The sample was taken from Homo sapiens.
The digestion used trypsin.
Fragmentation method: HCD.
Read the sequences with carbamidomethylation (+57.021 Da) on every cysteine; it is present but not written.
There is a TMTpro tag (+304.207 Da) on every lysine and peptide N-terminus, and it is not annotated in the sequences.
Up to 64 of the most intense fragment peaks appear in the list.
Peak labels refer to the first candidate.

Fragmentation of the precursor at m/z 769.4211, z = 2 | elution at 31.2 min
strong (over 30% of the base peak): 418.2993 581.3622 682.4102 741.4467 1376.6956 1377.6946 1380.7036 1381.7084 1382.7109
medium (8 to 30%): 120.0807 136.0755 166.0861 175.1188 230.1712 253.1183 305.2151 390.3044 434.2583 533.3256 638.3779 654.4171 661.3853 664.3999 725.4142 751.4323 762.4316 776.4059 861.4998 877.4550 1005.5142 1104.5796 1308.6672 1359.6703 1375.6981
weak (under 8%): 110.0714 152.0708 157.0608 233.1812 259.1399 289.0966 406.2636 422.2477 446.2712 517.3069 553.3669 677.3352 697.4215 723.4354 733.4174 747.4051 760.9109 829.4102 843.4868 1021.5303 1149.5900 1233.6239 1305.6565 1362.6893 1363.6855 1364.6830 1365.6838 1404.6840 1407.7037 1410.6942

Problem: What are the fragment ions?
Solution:
mz,ion
175.1188,y1 +R
446.2712,y4 +GLT
517.3069,y5 +A
677.3352,y6 +C
776.4059,y7 +V
877.4550,y8 +T
1005.5142,y9 +Q
1104.5796,y10 +V
434.2583,b1 +E
533.3256,b2 +V
661.3853,b3 +Q
762.4316,b4 +T
861.4998,b5 +V
1021.5303,b6 +C
1149.5900,b8 +AG
259.1399,y2-NH3
843.4868,b5-H2O
406.2636,a1
760.9109,prec-NH3++
305.2151,cleaved tag

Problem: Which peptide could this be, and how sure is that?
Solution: EVQTVCAGLTR
Probability: 99%
Next best: none in contention

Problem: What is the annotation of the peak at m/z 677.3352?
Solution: The peak at m/z 677.3352 comes from y6, that is, the last 6 residues (CAGLTR), charge 1+.

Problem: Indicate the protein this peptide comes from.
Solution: Lysine-specific demethylase 9 (RSBN1, Q5VWQ0), residues 277 to 287.

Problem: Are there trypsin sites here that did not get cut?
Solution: Count: 0.